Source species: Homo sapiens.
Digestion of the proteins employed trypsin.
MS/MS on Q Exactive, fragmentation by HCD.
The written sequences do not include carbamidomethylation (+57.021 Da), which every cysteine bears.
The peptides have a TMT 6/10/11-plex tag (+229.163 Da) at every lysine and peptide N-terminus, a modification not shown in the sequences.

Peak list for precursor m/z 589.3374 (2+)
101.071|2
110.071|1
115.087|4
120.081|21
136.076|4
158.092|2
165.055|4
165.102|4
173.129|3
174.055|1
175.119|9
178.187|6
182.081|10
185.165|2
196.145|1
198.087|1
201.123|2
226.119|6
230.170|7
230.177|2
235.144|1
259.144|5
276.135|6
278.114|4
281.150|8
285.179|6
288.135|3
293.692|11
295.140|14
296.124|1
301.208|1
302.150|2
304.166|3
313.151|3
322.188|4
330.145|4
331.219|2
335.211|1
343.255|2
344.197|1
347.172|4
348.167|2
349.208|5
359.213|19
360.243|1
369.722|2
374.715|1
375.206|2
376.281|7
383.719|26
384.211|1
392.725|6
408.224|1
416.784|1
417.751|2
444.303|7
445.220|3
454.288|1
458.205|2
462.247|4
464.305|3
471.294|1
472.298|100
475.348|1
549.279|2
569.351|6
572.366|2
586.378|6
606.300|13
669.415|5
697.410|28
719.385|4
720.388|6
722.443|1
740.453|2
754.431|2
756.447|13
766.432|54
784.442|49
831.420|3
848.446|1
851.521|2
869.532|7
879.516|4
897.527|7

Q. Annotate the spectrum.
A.
mz,ion
101.071,immonium Q
136.076,immonium Y
173.129,int SI-CO
182.081,y1
201.123,int SI
226.119,int PQ
230.170,tag ion
281.150,y2
295.140,int PQS-H2O
313.151,int PQS
331.219,a1
359.213,b1
444.303,a2
454.288,b2-H2O
472.298,b2
569.351,b3
669.415,a4
697.410,b4
756.447,a5
766.432,b5-H2O
784.442,b5
869.532,a6
879.516,b6-H2O
897.527,b6

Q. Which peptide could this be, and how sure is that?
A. ELPQSIVY
Match confidence: 99%

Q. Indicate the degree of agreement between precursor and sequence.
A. Computed m/z 589.3369, giving +0.8 ppm error.